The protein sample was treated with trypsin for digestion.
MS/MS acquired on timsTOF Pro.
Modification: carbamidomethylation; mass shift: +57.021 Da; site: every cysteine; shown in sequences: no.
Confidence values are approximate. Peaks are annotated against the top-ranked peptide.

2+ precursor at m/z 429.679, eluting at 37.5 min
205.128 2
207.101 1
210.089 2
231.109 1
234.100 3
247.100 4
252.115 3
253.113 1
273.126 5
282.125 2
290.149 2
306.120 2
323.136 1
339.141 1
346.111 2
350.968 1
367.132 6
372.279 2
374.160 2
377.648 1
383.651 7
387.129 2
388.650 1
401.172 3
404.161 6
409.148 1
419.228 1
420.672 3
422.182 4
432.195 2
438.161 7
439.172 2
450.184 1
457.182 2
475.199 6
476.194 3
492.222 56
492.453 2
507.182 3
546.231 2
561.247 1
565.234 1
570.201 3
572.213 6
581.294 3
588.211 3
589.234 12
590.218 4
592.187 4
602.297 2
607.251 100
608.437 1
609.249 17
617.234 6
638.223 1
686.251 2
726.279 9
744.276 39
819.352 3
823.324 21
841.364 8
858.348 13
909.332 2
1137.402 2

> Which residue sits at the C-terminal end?
Arginine [R].

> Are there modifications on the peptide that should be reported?
No modifications to list.

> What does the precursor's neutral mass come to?
The m/z less the proton mass (1.00728), all multiplied by 2, is 857.343 Da.

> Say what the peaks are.
y2+ at 290.149, y4+ at 492.222, y5+ at 607.251, y7++ at 401.172, b4+ at 367.132, y3-NH3+ at 404.161, y4-NH3+ at 475.199, y5-H2O+ at 589.234, y5-NH3+ at 590.218, b3-H2O+ at 234.100, a4+ at 339.141, parent-H2O++ at 420.672, parent+ at 858.348

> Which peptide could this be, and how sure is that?
GGHDAMDR (fairly high, 95%)

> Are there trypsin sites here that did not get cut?
It has none.

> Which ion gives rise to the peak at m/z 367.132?
m/z 367.132 = b4+; the first 4 residues (GGHD), charge 1+.